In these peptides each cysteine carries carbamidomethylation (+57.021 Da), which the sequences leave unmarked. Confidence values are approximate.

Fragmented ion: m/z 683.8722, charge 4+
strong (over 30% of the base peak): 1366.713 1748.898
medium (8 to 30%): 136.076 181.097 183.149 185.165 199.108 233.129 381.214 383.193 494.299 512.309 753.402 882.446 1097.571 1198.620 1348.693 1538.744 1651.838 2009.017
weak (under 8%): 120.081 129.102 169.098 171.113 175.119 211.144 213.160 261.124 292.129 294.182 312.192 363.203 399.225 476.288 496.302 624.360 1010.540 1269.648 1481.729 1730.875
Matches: {"IVPTISIPYPLGDPATSKEEQHALR": "99%"}
PTMs: none; Monoisotopic mass: 2731.4545 Da; Precursor mass error: +1.9 ppm; From protein: Betaine reductase complex component B subunitgamma (TPE_0061, S6A7R8); Observed mass: 2731.460 Da; Stretches of unproven order: I1-V2, P3-I7, P8-Y9, L11-G12, H22-L24
Peaks accounted for: 136.076 [imm Y], 169.098 [internal-PA], 171.113 [internal-LG], 175.119 [y1], 181.097 [internal-PT-H2O], 183.149 [internal-IP-CO], 185.165 [a2], 199.108 [internal-PT], 211.144 [internal-IP], 213.160 [b2], 233.129 [internal-PY-CO], 261.124 [internal-PY], 294.182 [internal-PTI-H2O], 312.192 [internal-PTI], 383.193 [internal-PLGD], 399.225 [internal-PTIS], 496.302 [y4], 512.309 [internal-PTISI], 624.360 [y5], 753.402 [y6], 882.446 [y7], 1010.540 [y8], 1097.571 [y9], 1198.620 [y10], 1269.648 [y11], 1348.693 [y12-H2O], 1366.713 [y12], 1481.729 [y13], 1651.838 [y15], 1730.875 [y16-H2O], 1748.898 [y16], 2009.017 [y18]

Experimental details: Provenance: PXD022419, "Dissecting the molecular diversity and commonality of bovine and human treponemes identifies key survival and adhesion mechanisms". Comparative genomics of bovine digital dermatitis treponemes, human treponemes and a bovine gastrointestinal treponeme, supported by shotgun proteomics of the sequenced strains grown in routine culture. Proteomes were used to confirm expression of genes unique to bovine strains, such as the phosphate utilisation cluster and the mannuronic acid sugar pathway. The sample: organism: Treponema pedis; material: cell pellet. Enzyme used for proteolysis: trypsin. Instrument: Q Exactive.